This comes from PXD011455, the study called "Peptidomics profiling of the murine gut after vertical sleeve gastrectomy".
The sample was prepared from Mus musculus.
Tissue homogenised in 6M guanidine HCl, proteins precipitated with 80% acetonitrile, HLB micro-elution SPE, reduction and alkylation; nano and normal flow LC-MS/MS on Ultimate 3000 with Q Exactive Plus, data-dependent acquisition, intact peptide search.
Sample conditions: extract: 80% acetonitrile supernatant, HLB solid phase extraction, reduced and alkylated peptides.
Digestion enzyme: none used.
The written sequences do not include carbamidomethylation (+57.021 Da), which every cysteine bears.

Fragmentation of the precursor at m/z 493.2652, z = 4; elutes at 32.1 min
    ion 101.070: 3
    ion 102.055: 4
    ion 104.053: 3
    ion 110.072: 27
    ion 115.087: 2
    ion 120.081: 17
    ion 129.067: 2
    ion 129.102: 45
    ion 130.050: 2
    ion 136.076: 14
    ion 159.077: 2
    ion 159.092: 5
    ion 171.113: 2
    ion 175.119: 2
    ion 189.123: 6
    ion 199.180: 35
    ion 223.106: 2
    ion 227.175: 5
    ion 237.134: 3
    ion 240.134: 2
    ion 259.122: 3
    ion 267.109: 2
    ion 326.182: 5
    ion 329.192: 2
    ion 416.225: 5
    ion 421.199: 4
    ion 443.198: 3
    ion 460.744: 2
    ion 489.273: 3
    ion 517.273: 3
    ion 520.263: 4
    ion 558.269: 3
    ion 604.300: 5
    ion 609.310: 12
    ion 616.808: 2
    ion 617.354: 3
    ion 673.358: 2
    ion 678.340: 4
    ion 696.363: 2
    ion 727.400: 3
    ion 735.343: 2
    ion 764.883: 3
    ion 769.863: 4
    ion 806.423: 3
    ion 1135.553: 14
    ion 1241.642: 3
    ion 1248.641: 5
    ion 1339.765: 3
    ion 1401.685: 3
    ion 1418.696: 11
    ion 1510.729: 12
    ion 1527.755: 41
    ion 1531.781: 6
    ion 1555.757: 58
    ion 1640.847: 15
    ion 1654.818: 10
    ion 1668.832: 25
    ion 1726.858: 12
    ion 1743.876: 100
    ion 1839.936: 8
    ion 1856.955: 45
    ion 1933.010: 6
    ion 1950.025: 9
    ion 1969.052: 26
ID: IIGGFKCKKNSQPWHVA (90%)
Chemical formula: C90H140N26O22S | Calculated monoisotopic mass: 1969.0356 Da | Bonds covered: 5 of 16 | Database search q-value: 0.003 | Neutral mass: 1969.032 Da
Peak assignments: 101.070 [Q immonium], 110.072 [H immonium], 120.081 [F immonium], 159.092 [W immonium], 171.113 [y2-H2O], 189.123 [y2], 199.180 [a2], 227.175 [b2], 237.134 [int HV], 326.182 [y3], 421.199 [int PWH], 520.263 [int PWHV], 609.310 [y5], 1668.832 [y14-H2O], 1726.858 [y15-NH3], 1743.876 [y15], 1839.936 [y16-NH3], 1856.955 [y16]